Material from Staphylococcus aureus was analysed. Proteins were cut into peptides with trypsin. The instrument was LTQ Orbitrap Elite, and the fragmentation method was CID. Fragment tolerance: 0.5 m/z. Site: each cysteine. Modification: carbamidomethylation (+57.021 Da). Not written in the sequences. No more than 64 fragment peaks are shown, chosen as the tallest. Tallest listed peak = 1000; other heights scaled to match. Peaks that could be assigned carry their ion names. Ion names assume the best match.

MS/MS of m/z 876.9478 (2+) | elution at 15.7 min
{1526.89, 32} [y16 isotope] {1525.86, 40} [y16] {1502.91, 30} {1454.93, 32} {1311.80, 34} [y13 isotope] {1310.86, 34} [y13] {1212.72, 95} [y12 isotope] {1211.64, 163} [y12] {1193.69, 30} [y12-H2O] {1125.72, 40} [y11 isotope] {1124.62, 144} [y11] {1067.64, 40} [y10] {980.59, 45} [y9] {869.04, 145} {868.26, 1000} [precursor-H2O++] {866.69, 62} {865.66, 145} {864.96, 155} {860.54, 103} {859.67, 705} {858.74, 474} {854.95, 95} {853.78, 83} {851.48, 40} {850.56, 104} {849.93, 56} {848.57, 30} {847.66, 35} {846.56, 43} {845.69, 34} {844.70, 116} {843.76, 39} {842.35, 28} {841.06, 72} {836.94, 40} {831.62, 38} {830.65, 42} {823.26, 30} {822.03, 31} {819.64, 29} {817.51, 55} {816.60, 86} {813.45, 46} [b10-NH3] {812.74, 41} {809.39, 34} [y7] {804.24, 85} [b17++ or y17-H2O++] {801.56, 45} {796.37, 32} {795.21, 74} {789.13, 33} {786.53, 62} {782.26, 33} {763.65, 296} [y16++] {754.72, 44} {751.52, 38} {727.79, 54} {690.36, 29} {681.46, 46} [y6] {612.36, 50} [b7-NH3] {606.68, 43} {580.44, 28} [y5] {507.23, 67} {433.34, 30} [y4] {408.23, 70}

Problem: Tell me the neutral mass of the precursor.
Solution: Neutral mass = 2 × (m/z − 1.00728) = 1751.881 Da.

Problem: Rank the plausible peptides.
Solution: {"QVAGSVSGSGNQTFKASK": "99%"}

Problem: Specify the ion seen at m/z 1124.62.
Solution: The peak at m/z 1124.62 belongs to y11, i.e. the last 11 residues (GSGNQTFKASK), charge 1+.

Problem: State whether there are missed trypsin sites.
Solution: 1 skipped, after K15.